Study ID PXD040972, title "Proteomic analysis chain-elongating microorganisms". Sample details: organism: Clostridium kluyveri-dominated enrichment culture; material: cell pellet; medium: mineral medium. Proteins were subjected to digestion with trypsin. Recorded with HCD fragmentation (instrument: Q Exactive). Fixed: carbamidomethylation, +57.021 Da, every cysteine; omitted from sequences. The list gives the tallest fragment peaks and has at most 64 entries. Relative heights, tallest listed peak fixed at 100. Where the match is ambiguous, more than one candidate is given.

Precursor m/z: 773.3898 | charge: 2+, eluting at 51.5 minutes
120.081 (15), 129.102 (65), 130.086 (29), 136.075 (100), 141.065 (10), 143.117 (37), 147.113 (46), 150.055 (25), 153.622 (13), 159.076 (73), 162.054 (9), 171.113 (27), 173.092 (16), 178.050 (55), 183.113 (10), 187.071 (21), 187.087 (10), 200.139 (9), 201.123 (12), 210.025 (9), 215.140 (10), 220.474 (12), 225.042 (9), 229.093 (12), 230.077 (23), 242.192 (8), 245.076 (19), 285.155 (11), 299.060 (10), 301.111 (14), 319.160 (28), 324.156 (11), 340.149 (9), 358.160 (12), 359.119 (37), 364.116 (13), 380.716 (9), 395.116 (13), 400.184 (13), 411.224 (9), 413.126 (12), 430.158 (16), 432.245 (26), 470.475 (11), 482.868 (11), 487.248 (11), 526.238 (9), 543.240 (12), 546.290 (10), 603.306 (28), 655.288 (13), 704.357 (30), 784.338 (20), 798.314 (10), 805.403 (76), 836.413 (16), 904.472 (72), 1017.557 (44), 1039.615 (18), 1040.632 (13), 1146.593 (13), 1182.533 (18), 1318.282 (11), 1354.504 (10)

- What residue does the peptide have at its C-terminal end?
  K = lysine.

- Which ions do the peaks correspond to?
  129.102 -> y1-H2O; 130.086 -> y1-NH3; 143.117 -> a2; 147.113 -> y1; 171.113 -> b2; 285.155 -> b3; 319.160 -> y3; 340.149 -> int DEL-H2O; 358.160 -> int DEL; 359.119 -> int NDE; 400.184 -> b4; 430.158 -> int ANDE; 432.245 -> y4; 546.290 -> y5; 603.306 -> y6; 704.357 -> y7; 805.403 -> y8; 904.472 -> y9; 1017.557 -> y10; 1146.593 -> y11

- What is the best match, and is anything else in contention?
  VANDELVTTGNLGDK [very high, 99%]

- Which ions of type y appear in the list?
  y1, y3, y4, y5, y6, y7, y8, y9, y10 and y11.

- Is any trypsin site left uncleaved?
  No missed sites.